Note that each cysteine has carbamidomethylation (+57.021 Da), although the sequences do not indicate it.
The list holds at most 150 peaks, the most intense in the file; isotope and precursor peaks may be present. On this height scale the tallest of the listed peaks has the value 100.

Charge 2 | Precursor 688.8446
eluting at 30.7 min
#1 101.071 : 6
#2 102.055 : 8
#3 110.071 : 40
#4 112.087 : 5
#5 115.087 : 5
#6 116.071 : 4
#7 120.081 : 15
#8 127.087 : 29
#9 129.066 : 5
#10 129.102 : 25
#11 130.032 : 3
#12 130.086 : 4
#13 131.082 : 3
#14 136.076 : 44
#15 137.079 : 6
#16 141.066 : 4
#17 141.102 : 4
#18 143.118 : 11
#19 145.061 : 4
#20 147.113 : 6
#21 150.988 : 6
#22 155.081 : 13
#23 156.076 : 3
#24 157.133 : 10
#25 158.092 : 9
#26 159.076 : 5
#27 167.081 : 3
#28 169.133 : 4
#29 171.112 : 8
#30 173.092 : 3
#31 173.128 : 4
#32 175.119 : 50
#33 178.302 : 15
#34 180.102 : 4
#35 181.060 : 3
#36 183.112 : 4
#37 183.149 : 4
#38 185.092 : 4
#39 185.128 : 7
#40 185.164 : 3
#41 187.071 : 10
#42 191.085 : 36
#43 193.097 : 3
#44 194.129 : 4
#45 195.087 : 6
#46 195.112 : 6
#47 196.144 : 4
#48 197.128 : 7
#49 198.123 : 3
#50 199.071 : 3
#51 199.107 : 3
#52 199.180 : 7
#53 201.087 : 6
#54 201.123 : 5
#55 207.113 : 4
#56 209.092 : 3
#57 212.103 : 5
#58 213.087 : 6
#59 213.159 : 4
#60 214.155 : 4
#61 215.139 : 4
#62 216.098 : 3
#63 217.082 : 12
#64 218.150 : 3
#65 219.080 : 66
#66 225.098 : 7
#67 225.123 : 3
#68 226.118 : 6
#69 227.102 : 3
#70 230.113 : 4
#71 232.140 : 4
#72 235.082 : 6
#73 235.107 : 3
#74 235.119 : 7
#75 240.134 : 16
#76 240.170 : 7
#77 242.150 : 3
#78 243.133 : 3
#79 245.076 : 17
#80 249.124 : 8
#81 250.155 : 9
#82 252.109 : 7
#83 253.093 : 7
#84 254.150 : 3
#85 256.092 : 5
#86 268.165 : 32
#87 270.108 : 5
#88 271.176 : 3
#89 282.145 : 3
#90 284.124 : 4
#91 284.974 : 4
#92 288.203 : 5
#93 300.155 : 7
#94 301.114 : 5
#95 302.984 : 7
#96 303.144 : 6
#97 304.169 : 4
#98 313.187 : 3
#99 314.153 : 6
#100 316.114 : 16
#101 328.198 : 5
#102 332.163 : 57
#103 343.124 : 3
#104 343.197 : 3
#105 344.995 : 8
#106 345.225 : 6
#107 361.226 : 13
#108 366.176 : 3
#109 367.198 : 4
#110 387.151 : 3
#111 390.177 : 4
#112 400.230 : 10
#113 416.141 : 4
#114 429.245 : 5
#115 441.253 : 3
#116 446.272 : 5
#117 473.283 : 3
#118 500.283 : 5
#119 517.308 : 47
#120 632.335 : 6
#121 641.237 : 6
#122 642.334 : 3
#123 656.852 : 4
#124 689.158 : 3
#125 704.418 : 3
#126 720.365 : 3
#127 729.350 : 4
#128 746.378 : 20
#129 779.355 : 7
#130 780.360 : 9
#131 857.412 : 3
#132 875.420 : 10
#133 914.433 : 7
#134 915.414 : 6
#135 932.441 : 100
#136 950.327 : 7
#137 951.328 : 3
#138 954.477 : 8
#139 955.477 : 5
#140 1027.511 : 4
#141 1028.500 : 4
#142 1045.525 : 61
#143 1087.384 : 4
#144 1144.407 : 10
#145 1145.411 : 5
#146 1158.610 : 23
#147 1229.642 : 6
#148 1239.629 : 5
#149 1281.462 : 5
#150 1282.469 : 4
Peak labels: [(175.119, "y1"), (288.203, "y2"), (345.225, "y3"), (446.272, "y4"), (517.308, "y5"), (632.335, "y6"), (746.378, "y7"), (875.420, "y8"), (932.441, "y9"), (1045.525, "y10"), (1158.610, "y11"), (1229.642, "y12"), (219.080, "b2"), (332.163, "b3"), (158.092, "y1-NH3"), (271.176, "y2-NH3"), (328.198, "y3-NH3"), (429.245, "y4-NH3"), (500.283, "y5-NH3"), (729.350, "y7-NH3"), (857.412, "y8-H2O"), (914.433, "y9-H2O"), (915.414, "y9-NH3"), (1027.511, "y10-H2O"), (1028.500, "y10-NH3"), (155.081, "b2-CH4SO"), (268.165, "b3-CH4SO"), (314.153, "b3-H2O"), (191.085, "a2"), (304.169, "a3"), (131.082, "internal-TG-CO"), (141.066, "internal-TG-H2O"), (143.118, "internal-IG-CO"), (157.133, "internal-AL-CO"), (159.076, "internal-TG"), (171.112, "internal-IG"), (173.092, "internal-AT"), (185.128, "internal-AL"), (187.071, "internal-GE"), (212.103, "internal-ATG-H2O"), (230.113, "internal-ATG"), (282.145, "internal-IGE-H2O"), (300.155, "internal-IGE"), (301.114, "internal-GEN"), (343.197, "internal-ATGI"), (416.141, "internal-GEND"), (102.055, "immonium E"), (112.087, "immonium R-NH3")]
Candidates, best first:
- M[Oxidation]ALIGENDATGIR: 99%
Modifications: oxidation on M1 | Calculated mass: 1375.6766 Da | Matched intensity: 52% | Bond coverage: 12 of 12 | Organism: Scylla paramamosain | Order not shown by the fragments: none

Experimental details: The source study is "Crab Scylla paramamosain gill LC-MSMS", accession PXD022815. Taxon: Scylla paramamosain. Proteolysis was carried out with trypsin. Fragment spectra were generated by HCD and measured on Orbitrap Fusion Lumos.